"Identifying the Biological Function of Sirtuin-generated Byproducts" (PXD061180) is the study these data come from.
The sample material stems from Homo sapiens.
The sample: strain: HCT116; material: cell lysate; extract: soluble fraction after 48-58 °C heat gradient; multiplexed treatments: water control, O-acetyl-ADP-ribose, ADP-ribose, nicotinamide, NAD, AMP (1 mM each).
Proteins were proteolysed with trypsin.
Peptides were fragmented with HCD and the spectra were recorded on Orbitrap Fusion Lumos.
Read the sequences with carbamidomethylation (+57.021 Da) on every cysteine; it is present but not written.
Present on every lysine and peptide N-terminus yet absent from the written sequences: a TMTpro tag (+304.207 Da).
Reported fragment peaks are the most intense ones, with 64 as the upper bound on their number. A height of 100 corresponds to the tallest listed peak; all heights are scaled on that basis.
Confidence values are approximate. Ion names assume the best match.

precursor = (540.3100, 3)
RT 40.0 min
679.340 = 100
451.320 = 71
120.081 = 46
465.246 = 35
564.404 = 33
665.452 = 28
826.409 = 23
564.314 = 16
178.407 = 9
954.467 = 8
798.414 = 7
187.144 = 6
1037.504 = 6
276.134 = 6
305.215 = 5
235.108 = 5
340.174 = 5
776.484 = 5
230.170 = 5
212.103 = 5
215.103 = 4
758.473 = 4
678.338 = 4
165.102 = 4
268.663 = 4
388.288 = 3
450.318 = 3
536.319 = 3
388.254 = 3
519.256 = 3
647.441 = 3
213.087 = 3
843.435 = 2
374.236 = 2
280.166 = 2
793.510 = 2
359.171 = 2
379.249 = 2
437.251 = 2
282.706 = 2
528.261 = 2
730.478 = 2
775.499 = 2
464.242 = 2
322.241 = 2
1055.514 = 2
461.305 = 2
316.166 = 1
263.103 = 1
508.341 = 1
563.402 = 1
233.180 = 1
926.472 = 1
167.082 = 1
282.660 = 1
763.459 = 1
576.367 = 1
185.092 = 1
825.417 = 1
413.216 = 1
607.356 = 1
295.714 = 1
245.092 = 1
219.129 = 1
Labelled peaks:
451.320,y1
564.404,y2
282.706,y2^2
665.452,y3
793.510,y4
465.246,b1
564.314,b2
679.340,b3
826.409,b4
954.467,b5
1055.514,b6
647.441,y3-18
775.499,y4-18
776.484,y4-17
388.254,y4-18^2
1037.504,b6-18
437.251,a1
536.319,a2
798.414,a4
926.472,a5
215.103,int. VD
235.108,int. DF-28
263.103,int. DF
276.134,int. FQ
120.081,Imm-F
305.215,intact tag
Peptide: CVDFQTLK, probability 0.99
Elemental formula: C60[13C]14H121N13[15N]4O20S | Monoisotopic mass: 1617.9046 Da | Matched intensity: 82% | Cleavages seen: 7 of 7 | Order taken from the database: none